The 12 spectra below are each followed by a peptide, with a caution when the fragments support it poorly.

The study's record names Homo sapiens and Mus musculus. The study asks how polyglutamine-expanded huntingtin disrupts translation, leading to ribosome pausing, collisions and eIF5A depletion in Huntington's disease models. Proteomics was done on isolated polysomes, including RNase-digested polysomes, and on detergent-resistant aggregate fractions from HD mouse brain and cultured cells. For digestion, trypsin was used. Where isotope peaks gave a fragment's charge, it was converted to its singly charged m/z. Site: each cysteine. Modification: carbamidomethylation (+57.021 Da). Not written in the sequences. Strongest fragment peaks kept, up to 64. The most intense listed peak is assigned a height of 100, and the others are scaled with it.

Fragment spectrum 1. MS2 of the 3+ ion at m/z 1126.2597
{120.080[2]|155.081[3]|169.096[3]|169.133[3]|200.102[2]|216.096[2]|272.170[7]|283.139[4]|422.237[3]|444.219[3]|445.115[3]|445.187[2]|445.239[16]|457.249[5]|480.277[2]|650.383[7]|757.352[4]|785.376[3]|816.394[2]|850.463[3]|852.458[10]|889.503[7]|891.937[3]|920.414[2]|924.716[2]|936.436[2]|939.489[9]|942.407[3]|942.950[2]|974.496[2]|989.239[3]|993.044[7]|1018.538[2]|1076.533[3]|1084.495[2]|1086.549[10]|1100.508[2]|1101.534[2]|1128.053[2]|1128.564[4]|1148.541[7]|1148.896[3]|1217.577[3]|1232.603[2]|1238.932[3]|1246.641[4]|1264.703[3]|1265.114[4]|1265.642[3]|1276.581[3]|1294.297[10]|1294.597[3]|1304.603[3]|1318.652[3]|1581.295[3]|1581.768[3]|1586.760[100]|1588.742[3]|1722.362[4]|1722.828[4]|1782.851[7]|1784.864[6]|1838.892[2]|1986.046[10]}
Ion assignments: 120.080 is imm(F) | 155.081 is PG internal | 169.096 is PA internal | 200.102 is b2 | 216.096 is QS internal | 272.170 is y2 | 283.139 is PGQ internal | 457.249 is y4 | 785.376 is y15-NH3 2+ | 850.463 is b8-H2O | 852.458 is y8 | 891.937 is y17 2+ | 939.489 is y9 | 1086.549 is y10 | 1217.577 is y11 | 1246.641 is y25-NH3 2+ | 1264.703 is b12 | 1304.603 is y12 | 1586.760 is y15 | 1782.851 is y17
Leading candidate: QANISLLQSPLVGATTPVPGQSMFSPANIGQPR
Probability correct: 90%
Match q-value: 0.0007

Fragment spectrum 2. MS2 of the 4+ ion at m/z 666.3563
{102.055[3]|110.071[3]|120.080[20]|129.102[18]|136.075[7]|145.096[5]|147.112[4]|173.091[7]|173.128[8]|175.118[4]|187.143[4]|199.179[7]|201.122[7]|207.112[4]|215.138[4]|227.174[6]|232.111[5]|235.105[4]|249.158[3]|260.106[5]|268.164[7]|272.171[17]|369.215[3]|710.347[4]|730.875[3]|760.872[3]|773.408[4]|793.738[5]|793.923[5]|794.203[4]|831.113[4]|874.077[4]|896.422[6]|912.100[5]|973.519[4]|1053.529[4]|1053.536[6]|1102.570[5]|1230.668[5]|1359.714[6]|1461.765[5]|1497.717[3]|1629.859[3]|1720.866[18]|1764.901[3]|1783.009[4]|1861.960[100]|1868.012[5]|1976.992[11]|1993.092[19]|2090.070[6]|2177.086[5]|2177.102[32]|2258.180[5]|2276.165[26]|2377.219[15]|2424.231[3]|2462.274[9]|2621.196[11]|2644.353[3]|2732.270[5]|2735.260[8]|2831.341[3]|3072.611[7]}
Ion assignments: 102.055 is imm(E) | 110.071 is imm(H) | 120.080 is imm(F) | 145.096 is a2 | 173.091 is b2 | 173.128 is TV-CO internal | 175.118 is y1 | 187.143 is TL-CO internal | 201.122 is TV internal | 215.138 is TL internal | 268.164 is b3-H2O | 369.215 is b4-H2O | 1764.901 is y15 | 1861.960 is y16 | 1976.992 is y17 | 2090.070 is y18 | 2177.102 is y19 | 2258.180 is y20-H2O | 2276.165 is y20 | 2377.219 is y21
Leading candidate: ATLTVSLDPGPLKQFPHSMEPQLR
Probability correct: 90%
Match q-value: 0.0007

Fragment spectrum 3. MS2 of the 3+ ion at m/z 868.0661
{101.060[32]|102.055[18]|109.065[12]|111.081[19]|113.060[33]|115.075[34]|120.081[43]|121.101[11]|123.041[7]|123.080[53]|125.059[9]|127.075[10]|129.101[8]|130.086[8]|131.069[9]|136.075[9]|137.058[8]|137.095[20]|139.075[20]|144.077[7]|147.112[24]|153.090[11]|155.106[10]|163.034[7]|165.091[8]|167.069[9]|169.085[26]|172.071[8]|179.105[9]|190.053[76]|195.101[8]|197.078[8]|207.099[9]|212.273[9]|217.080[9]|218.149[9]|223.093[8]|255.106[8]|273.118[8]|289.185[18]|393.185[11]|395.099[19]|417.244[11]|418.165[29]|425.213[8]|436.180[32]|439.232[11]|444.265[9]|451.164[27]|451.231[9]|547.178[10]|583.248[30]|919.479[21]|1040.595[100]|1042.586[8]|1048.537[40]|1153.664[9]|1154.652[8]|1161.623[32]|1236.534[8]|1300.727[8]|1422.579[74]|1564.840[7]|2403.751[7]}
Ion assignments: 102.055 is imm(E) | 120.081 is imm(F) | 129.101 is y1-H2O | 130.086 is y1-NH3 | 147.112 is y1 | 190.053 is b1 | 218.149 is y2 | 289.185 is y3 | 417.244 is y4 | 547.178 is b5 | 1048.537 is y9 | 1161.623 is y10
Leading candidate: (+42.01)-M(+15.99)EGNGSVDMFSEVLENQFLQAAK
Probability correct: 90%
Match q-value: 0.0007

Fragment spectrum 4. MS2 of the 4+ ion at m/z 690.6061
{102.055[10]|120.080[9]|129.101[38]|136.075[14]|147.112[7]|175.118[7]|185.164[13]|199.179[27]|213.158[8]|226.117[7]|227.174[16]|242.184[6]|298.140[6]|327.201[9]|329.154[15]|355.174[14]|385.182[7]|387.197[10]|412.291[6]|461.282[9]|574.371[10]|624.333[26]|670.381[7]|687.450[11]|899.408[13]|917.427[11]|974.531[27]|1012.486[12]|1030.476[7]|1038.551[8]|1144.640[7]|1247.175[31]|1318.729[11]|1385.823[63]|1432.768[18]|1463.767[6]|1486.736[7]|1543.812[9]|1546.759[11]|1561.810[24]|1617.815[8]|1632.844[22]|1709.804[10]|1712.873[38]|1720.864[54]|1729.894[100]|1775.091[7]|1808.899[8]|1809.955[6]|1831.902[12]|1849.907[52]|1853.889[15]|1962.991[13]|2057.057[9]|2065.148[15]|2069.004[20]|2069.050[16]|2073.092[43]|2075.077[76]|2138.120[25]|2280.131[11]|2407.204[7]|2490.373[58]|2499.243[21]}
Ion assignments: 102.055 is a1 | 175.118 is y1 | 298.140 is PAE internal | 461.282 is y4 | 574.371 is y5 | 687.450 is y6 | 899.408 is b8-H2O | 917.427 is b8 | 1012.486 is b9-H2O | 1318.729 is y12 | 1432.768 is y13 | 1543.812 is y14-H2O | 1561.810 is y14 | 1632.844 is y15 | 1712.873 is y16-NH3 | 1729.894 is y16
Leading candidate: EESNTKIDLPAENSNSETIIITGKR
Probability correct: 90%
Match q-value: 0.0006

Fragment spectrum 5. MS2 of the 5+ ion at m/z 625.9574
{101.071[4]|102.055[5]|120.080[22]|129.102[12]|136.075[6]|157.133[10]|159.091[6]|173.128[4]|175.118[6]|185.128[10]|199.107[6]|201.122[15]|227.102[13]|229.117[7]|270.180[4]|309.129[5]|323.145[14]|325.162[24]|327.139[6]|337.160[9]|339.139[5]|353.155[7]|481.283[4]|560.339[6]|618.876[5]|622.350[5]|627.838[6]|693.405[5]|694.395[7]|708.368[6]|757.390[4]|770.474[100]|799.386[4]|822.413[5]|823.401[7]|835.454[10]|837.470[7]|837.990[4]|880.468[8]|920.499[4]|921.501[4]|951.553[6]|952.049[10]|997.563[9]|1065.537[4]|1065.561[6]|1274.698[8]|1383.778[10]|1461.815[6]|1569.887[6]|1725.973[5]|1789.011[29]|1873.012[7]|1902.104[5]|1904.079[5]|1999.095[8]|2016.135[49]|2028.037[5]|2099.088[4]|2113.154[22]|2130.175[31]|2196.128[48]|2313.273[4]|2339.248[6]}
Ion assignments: 101.071 is imm(Q) | 102.055 is imm(E) | 129.102 is y1-H2O | 157.133 is a2 | 185.128 is b2 | 199.107 is PE-CO internal | 201.122 is y2-NH3 | 227.102 is PE internal | 229.117 is LD internal | 560.339 is y5 | 622.350 is precursor-H2O 5+ | 770.474 is y7 | 951.553 is b17 2+ | 952.049 is b17 2+ isotope | 1274.698 is b23-H2O 2+ | 1461.815 is b13 | 1789.011 is b16 | 1902.104 is b17 | 1999.095 is b18-NH3 | 2016.135 is b18 | 2113.154 is b19-NH3 | 2130.175 is b19 | 2339.248 is b21-NH3
Leading candidate: IAIQHLDKISDKVLVDINNPEPLIQTAK
Probability correct: 90%
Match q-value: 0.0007

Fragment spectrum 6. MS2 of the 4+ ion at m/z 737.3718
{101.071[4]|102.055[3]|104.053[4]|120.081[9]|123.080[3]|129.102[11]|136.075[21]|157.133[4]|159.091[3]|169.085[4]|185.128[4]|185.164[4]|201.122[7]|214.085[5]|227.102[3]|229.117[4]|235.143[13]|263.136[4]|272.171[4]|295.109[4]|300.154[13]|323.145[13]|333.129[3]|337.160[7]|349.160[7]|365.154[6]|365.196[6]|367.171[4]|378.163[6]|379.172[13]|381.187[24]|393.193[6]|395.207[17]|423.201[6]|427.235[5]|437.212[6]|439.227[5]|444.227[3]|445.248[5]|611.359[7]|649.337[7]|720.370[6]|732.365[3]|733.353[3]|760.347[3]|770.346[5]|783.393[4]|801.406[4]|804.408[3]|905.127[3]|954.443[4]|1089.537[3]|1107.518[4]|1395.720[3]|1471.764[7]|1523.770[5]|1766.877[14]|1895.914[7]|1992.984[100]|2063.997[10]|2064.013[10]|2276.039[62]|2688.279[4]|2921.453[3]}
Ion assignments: 101.071 is imm(Q) | 102.055 is imm(E) | 104.053 is imm(M) | 120.081 is imm(F) | 136.075 is imm(Y) | 295.109 is b2 | 439.227 is KFY internal | 770.346 is b6 | 783.393 is y6-H2O | 801.406 is y6 | 1523.770 is y12 | 1766.877 is y15 | 1895.914 is y16 | 1992.984 is y17 | 2064.013 is y18
Leading candidate: FM(+15.99)QTFVLAPEGSVANKFYVHNDIFR
Probability correct: 90%
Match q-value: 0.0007

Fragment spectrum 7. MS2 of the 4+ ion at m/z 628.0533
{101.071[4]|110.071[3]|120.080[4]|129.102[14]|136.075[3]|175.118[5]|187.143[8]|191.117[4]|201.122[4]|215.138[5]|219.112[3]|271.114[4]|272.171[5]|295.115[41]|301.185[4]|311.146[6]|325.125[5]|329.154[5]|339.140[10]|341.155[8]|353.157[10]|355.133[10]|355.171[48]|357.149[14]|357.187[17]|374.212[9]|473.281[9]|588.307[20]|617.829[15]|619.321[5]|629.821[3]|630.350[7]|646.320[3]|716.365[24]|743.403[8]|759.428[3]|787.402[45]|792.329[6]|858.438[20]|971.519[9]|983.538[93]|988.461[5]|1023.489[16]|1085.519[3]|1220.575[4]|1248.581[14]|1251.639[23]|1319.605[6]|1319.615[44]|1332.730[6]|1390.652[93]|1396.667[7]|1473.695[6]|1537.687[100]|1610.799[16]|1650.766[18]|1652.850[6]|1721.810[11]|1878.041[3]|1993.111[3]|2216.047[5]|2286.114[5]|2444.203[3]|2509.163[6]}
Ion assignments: 101.071 is imm(Q) | 175.118 is y1 | 357.187 is y3-NH3 | 374.212 is y3 | 473.281 is y4 | 588.307 is y5 | 787.402 is y8 | 2509.163 is precursor
Leading candidate: AAMQGRTECVRALMM(+15.99)AGADVQAR
Probability correct: 35%
Runners-up: AAMQGRTECVRALM(+15.99)MAGADVQAR, probability 30%; AAM(+15.99)QGRTECVRALMMAGADVQAR, probability 25%
The doubt is over which residue is modified.

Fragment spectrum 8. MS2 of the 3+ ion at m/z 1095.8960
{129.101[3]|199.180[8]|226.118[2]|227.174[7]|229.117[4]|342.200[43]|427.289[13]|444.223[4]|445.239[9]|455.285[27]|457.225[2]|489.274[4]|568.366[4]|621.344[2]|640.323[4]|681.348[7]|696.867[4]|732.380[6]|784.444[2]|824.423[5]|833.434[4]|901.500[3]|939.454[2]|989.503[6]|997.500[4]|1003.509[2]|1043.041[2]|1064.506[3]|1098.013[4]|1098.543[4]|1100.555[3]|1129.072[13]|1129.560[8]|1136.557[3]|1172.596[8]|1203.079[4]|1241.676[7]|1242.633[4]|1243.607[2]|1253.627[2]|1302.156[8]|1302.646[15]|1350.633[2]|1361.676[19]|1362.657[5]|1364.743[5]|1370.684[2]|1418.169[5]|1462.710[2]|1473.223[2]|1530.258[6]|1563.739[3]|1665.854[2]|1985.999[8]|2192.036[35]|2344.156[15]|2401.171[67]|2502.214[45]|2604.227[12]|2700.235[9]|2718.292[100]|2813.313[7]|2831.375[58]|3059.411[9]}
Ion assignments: 199.180 is a2 | 227.174 is b2 | 229.117 is ID internal | 342.200 is b3 | 427.289 is a4 | 455.285 is b4 | 457.225 is DIID internal | 489.274 is y5 | 568.366 is b5 | 621.344 is y12 2+ | 640.323 is PKDGEI internal | 784.444 is b7 | 901.500 is y9 | 1043.041 is y20 2+ | 1100.555 is y21 2+ | 1129.072 is y22 2+ | 1172.596 is y23 2+ | 1241.676 is y12 | 1302.156 is y26 2+ | 1350.633 is y27-H2O 2+ | 1530.258 is y30 2+ | 1985.999 is y19 | 2344.156 is y23 | 2401.171 is y24 | 2502.214 is y25 | 2718.292 is y27 | 2831.375 is y28
Leading candidate: IIDIIDTTGSGDVNTATEVEPKDGEIIGLSGR
Probability correct: 90%
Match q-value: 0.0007

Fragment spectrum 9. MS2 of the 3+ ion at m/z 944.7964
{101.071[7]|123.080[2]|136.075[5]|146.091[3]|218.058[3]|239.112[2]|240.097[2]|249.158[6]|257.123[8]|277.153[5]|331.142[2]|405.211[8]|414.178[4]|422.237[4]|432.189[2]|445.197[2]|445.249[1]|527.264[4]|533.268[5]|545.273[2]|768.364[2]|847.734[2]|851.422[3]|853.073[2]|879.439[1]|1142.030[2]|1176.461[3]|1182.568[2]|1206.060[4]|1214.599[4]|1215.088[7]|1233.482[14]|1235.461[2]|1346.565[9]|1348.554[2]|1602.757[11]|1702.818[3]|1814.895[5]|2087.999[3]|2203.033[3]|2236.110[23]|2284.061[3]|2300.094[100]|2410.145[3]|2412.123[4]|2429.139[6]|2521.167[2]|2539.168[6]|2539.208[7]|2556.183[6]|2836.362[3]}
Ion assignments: 101.071 is imm(Q) | 136.075 is imm(Y) | 249.158 is a2 | 257.123 is QQ internal | 277.153 is b2 | 405.211 is b3 | 533.268 is b4 | 851.422 is y15 2+ | 1142.030 is y20-NH3 2+ | 1206.060 is y21-NH3 2+ | 1214.599 is y21 2+ | 1602.757 is y14 | 1814.895 is y16 | 2087.999 is y18 | 2203.033 is y19 | 2236.110 is y20-CH4SO | 2300.094 is y20 | 2410.145 is y21-H2O | 2539.208 is y22-NH3 | 2556.183 is y22
Leading candidate: YLQQPDCLLVGTNM(+15.99)DNRLPLENGR
Probability correct: 90%
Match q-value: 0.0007

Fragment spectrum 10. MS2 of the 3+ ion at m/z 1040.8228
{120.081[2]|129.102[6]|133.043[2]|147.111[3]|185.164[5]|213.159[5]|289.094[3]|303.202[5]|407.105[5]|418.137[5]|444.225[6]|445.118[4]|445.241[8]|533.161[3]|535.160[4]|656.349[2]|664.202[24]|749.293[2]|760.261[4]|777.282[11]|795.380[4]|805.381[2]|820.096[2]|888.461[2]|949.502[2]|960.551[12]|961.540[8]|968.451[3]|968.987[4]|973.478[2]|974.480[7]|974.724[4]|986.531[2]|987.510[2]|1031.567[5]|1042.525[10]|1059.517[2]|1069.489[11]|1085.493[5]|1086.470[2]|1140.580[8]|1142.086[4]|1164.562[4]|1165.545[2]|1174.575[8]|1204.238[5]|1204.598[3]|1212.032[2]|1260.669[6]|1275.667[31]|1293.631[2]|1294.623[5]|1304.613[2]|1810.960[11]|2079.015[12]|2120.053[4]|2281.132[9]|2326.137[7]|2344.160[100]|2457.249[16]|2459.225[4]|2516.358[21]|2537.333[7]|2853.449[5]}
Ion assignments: 129.102 is y1-H2O | 133.043 is imm(C(cam)) | 147.111 is y1 | 289.094 is CQ internal | 303.202 is y3 | 407.105 is b3 | 418.137 is CQE internal | 533.161 is DCQE internal | 535.160 is b4 | 664.202 is b5 | 749.293 is a6 | 760.261 is b6-NH3 | 777.282 is b6 | 949.502 is y17 2+ | 960.551 is y9 | 1031.567 is y10 | 1059.517 is y19 2+ | 1275.667 is y12 | 1293.631 is y23 2+ | 2326.137 is y21-H2O | 2344.160 is y21 | 2457.249 is y22
Leading candidate: MDCQEIPEGYKVMYTPM(+15.99)APGNYLIGVK
Probability correct: 90%
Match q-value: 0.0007

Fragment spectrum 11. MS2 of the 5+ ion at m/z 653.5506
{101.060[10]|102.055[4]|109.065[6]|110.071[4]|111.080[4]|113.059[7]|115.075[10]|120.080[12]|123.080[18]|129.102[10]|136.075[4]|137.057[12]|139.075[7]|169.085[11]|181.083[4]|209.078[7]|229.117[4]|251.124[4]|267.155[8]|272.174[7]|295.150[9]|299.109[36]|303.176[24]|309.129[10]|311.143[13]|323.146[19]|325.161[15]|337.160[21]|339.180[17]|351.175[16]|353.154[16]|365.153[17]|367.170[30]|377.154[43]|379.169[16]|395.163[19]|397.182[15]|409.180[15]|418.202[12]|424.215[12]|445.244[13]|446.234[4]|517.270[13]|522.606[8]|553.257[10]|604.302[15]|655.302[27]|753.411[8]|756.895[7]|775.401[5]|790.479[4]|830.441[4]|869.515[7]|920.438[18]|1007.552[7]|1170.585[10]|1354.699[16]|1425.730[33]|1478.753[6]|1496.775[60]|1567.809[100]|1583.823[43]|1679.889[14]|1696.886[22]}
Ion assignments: 102.055 is imm(E) | 110.071 is imm(H) | 229.117 is VE internal | 303.176 is y2 | 418.202 is y3 | 517.270 is y4 | 604.302 is y5 | 753.411 is b7-NH3 | 756.895 is b14 2+ | 775.401 is y16-H2O 2+ | 920.438 is y9 | 1170.585 is y11 | 1354.699 is y13 | 1425.730 is y14 | 1478.753 is y15-H2O | 1496.775 is y15 | 1567.809 is y16 | 1583.823 is b15 | 1679.889 is b16-NH3
Leading candidate: QSAEKLIEEKGAVEALAAALAHISGATSVDQR
Probability correct: 90%
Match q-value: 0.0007

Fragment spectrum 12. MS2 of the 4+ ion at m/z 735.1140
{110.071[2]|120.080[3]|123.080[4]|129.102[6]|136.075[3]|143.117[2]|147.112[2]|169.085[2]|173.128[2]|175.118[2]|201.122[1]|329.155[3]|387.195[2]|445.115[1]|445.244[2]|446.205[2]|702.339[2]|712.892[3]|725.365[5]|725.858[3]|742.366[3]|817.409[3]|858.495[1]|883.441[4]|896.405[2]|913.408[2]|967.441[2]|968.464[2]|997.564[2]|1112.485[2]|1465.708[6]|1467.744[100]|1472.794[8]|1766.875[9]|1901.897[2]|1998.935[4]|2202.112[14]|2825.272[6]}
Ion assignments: 129.102 is y1-H2O | 147.112 is y1 | 725.365 is y13-H2O 2+ | 725.858 is y13-NH3 2+ | 1467.744 is y13
Leading candidate: ALDLALEPSRGESMDMPENQLGPPELK
Probability correct: 60%
Runners-up: other, probability 40%